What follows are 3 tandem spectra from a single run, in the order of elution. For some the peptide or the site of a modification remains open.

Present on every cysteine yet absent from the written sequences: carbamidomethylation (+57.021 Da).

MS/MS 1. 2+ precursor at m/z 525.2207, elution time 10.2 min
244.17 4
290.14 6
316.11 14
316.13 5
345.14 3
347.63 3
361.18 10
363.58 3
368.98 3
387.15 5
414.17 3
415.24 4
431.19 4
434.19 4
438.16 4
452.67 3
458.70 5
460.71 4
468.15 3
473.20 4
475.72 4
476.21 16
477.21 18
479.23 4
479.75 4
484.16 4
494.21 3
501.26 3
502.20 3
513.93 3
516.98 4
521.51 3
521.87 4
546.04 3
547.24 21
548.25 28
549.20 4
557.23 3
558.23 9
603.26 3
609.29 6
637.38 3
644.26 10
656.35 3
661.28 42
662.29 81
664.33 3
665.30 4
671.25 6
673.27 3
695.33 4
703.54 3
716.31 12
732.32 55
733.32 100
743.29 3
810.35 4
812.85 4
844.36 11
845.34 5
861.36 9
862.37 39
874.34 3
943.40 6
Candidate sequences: not identified

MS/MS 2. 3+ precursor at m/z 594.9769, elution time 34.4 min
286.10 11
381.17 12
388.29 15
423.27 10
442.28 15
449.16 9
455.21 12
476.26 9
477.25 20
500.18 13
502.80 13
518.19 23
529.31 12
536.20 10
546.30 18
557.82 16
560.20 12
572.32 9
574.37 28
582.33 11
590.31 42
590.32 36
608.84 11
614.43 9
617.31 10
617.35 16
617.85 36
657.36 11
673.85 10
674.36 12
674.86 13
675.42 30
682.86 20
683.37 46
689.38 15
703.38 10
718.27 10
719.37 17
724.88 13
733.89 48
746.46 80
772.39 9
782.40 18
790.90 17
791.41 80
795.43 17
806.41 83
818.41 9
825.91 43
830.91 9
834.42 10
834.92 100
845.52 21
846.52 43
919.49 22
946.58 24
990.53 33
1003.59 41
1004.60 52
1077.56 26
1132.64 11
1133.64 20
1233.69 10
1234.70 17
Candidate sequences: no peptide assigned
Some peaks fit a peptide that may have been co-isolated: LSDTMTEGTVATWLKK (3+), giving y3 388.29, y4 574.37, y5 675.42, y6 746.46, y7 845.52, y8 946.58, y9 1003.59, y10 1132.64, y11 1233.69

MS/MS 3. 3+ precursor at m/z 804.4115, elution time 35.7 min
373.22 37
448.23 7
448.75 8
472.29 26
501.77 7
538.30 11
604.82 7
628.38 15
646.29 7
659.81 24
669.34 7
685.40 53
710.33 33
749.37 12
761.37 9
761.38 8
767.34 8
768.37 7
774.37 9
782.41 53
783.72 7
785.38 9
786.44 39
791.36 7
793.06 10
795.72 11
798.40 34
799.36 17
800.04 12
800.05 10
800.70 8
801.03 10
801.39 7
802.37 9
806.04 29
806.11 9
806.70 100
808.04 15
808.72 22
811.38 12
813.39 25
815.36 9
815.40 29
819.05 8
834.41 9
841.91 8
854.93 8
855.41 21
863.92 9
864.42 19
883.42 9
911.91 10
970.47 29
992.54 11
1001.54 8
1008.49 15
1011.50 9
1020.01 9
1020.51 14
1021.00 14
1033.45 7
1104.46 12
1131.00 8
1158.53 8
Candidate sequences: no peptide assigned

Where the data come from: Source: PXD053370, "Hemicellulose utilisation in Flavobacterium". The sample derives from Flavobacterium sp. F52. Conditions of this sample: strain: DSM2064 (UW101); material: whole cells; medium: minimal A medium with xyloglucan. Digestion was done with trypsin. Data acquired on Orbitrap Fusion.